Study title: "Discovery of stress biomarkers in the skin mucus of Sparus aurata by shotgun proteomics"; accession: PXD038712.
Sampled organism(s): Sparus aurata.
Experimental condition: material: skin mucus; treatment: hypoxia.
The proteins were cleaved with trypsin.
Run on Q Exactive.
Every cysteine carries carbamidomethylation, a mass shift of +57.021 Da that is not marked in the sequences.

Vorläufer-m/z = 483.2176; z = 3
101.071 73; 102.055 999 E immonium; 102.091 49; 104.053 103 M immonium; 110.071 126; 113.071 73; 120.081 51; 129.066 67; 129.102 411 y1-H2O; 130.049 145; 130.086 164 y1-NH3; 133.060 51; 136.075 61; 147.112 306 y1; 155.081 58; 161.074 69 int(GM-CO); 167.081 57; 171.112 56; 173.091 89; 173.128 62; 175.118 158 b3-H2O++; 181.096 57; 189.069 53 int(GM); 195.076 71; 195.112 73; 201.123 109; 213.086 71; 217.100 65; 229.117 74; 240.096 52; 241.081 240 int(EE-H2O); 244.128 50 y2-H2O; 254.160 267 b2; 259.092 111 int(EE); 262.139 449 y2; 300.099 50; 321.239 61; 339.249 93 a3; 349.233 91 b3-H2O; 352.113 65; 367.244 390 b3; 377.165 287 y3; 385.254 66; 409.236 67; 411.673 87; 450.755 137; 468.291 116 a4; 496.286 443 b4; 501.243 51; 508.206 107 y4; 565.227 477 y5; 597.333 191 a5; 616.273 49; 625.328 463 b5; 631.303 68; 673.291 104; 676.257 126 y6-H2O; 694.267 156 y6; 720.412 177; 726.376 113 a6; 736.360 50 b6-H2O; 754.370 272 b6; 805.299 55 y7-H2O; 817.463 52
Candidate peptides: {"RPIEEEEGMDDK": "99%"}
Modifications: none
Precursor mass error: +0.9 ppm
Cleavages seen: 10 of 11
Protein: Interleukin enhancer binding factor 3b (ILF3, A0A671Y3T2)
Location: 367-378
Measured neutral mass: 1446.631 Da
Order not shown by the fragments: R1-P2